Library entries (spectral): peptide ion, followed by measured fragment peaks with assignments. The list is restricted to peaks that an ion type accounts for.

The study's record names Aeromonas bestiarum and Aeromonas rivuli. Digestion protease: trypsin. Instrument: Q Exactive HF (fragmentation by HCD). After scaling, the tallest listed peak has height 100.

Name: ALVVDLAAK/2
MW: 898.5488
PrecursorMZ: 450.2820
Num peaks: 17
129.102 12 y1-H2O
130.086 8 y1-NH3
147.113 9 y1
157.134 100 a2
185.129 28 b2
185.165 4 int(LV-CO)
200.140 5 y2-H2O
213.159 4 int(LV)
218.150 7 y2
289.188 7 y3
300.157 7 int(DLA)
314.172 8 int(VVD)
399.225 7 int(VDLA)
402.270 9 y4
517.302 7 y5
616.369 8 y6
715.439 5 y7
Match probability: 99%

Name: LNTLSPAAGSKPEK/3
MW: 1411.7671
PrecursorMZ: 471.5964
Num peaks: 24
129.103 100 y1-H2O
130.087 20 y1-NH3
147.113 22 y1
198.087 4 int(AGS-H2O)
200.140 5 a2
211.107 17 b2-NH3
216.098 7 int(AGS)
228.133 15 b2
240.135 7 int(PAA)
256.129 6 int(SPA)
297.157 3 int(PAAG)
311.172 8 b3-H2O
327.167 3 int(SPAA)
329.183 4 b3
355.198 2 y3-H2O
373.209 16 y3
384.189 3 int(PAAGS)
512.283 5 b11-NH3++
645.359 7 y6
697.382 3 b7
716.394 8 y7
787.432 6 y8
884.485 7 y9
971.507 3 y10
Match probability: 99%

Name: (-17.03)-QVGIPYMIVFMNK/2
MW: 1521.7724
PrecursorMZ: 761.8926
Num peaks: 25
120.081 21 F immonium
129.103 46 y1-H2O
130.087 11 y1-NH3
136.076 25 Y immonium
147.113 18 y1
183.113 24 a2
211.108 41 b2
240.135 11 a3
243.146 6 y2-H2O
244.130 16 y2-NH3
261.157 40 y2
268.131 8 b3
344.203 8 int(MIV)
353.219 100 a4
360.231 8 int(IVF)
378.187 4 int(VFM)
381.216 10 b4
505.250 26 int(IPYM)
539.267 26 y4
604.317 13 int(PYMIV)
638.336 19 y5
751.410 14 y6
882.456 17 y7
1045.530 4 y8
1142.575 12 y9
Match probability: 99%

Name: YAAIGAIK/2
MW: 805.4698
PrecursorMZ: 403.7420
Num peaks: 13
129.102 21 y1-H2O
130.086 16 y1-NH3
136.076 100 Y immonium
147.113 25 y1
207.113 29 a2
235.108 10 b2
242.150 9 int(AIG)
260.196 5 y2
306.145 2 b3
313.186 7 int(AAIG)
388.254 4 y4
572.376 4 y6
643.412 4 y7
Match probability: 99%